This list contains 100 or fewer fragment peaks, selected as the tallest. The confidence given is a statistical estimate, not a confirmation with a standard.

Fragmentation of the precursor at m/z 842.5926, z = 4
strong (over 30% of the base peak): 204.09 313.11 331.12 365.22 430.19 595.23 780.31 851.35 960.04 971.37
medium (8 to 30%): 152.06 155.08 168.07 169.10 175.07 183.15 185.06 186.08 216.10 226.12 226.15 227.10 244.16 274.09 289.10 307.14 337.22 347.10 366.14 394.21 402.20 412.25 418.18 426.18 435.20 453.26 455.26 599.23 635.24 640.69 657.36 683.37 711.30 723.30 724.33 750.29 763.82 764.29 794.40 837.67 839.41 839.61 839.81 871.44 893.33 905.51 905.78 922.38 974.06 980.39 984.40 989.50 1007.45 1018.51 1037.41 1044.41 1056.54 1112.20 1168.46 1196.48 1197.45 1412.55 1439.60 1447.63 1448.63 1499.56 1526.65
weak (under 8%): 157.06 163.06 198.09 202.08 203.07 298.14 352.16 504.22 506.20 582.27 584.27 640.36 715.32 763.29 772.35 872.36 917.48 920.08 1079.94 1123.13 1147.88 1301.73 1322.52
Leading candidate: DSQVPGPIGC(cam)NC(cam)DPQGSVSSQC(cam)DAAGQC(cam)QC(cam)K
Chance of being right: 0.99
Modified residues: carbamidomethylation on C10, carbamidomethylation on C12, carbamidomethylation on C22, carbamidomethylation on C28 and carbamidomethylation on C30; Error: -0.4 ppm; Matched intensity: 43%; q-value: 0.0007; Residues the ladder does not order: D1-S2, P5-G6, P7-I8, G9-D13, P14-V18, S20-Q21, C30-K31
Peak identities:
mz,ion
307.14,y2
435.20,y3
595.23,y4
723.30,y5
780.31,y6
851.35,y7
426.18,y7^2+
922.38,y8
1037.41,y9
1197.45,y10
599.23,y10^2+
1412.55,y12
1499.56,y13
750.29,y13^2+
984.40,y18^2+
203.07,b2
331.12,b3
430.19,b4
584.27,b6
794.40,b8
418.18,y3-NH3
763.29,y6-NH3
185.06,b2-H2O
313.11,b3-H2O
175.07,a2
402.20,a4
347.10,internal C(cam)DA
365.22,internal PGPI
582.27,internal PGPIGC(cam)

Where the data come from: Proteins digested either in solution (ISD) or by protein aggregation capture (PAC); optional plasma pretreatments coded SMSC and RPR; LC-MS/MS proteomics. The peptides result from digestion with trypsin. Fragment ions were generated by HCD.